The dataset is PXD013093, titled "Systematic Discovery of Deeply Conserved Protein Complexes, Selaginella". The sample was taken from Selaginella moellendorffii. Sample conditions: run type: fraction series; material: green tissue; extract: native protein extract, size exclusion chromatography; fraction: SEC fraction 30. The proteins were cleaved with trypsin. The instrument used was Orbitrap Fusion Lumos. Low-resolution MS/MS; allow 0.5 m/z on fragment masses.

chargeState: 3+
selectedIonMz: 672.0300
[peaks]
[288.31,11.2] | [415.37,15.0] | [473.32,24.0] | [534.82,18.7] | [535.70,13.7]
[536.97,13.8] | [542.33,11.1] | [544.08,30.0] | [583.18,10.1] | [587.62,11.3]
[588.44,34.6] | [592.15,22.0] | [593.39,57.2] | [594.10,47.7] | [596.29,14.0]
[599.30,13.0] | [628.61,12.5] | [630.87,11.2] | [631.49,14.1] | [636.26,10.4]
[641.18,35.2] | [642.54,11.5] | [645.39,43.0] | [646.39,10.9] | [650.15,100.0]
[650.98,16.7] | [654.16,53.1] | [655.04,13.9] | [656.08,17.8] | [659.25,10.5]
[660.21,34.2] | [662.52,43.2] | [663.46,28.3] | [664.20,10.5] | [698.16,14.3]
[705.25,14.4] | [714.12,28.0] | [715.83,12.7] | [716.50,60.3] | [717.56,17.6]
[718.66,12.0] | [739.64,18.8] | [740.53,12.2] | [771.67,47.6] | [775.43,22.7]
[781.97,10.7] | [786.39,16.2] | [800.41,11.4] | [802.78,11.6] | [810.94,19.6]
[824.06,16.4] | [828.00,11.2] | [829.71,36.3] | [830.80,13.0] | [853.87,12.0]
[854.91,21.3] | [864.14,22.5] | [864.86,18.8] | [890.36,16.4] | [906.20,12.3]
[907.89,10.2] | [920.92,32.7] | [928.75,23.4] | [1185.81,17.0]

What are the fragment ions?
288.31 -> y2 +LR | 473.32 -> y4 +GQ | 588.44 -> y5 +D | 716.50 -> y6 +Q | 829.71 -> y7 +L | 415.37 -> y7(2+) | 928.75 -> y8 +V | 664.20 -> y12(2+) | 775.43 -> b7 | 544.08 -> b10(2+) +PTI | 1185.81 -> b11 +V | 593.39 -> b11(2+) | 650.15 -> b12(2+) +L | 714.12 -> b13(2+) +Q | 771.67 -> b14(2+) +D | 800.41 -> b15(2+) +G | 864.14 -> b16(2+) +Q | 920.92 -> b17(2+) +L | 641.18 -> b12-H2O(2+) | 717.56 -> y6 iso1 | 830.80 -> y7 iso1

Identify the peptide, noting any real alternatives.
RPLSSM[Oxidation]SPTIVLQDGQLR
Confidence: 0.99
Lower-ranked matches: none found

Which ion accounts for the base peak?
At m/z 650.15 the ion is b12(2+), which denotes the first 12 residues (RPLSSMSPTIVL), charge 2+.

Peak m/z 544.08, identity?
Identity of m/z 544.08: b10(2+) - the first 10 residues (RPLSSMSPTI), charge 2+.

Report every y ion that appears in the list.
y2, y4, y5, y6, y7, y8 and y12.

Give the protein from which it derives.
Glutathione hydrolase (SELMODRAFT_419937, D8SA21), residues 487 to 504; the same sequence is also encoded elsewhere (other genes: 1).